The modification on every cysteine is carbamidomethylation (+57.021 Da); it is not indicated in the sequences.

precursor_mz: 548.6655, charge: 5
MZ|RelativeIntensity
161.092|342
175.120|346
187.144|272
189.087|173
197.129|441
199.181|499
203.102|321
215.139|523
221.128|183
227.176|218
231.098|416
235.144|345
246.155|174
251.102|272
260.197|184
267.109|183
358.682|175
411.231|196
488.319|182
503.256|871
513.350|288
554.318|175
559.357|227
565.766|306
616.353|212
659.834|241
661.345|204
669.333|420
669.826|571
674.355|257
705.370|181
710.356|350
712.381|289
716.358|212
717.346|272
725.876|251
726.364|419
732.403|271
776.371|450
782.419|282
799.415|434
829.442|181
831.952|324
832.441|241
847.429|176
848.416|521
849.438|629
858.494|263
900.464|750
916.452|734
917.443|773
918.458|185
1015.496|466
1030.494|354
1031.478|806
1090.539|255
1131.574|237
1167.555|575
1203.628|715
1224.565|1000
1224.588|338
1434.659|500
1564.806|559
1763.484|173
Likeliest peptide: TEAPIRLTYNSDFTDDTSSAHNRK [probable, 90%]
PTMs: none; Theoretical neutral mass: 2738.2896 Da; Share of listed intensity explained: 14%; Bonds covered: 7 of 23; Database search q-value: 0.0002; Protein match: Small ribosomal subunit protein mS35 (CAALFM_C103280WA, Q5AI30)
Identified fragments: 203.102 [a2+]; 231.098 [b2+]; 554.318 [y4+]; 565.766 [y10++]; 712.381 [y6+]; 799.415 [y7+]; 900.464 [y8+]; 1015.496 [y9+]

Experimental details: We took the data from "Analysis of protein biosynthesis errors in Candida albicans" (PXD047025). Taxonomy: Candida albicans. Glass-bead lysis, then 12% SDS-PAGE with 8 gel fractions per lane and in-gel tryptic digestion. C18 nanoLC with a 92 min gradient on a Q Exactive, DDA top-10 HCD. Reinjections used exclusion lists of the most abundant peptides. Sample conditions: strain: T0; genotype: wild type; material: cells; medium: YPD; time: exponential phase (OD 1.0-1.5). Peptides were generated by digestion with trypsin. The measurements were made on Q Exactive.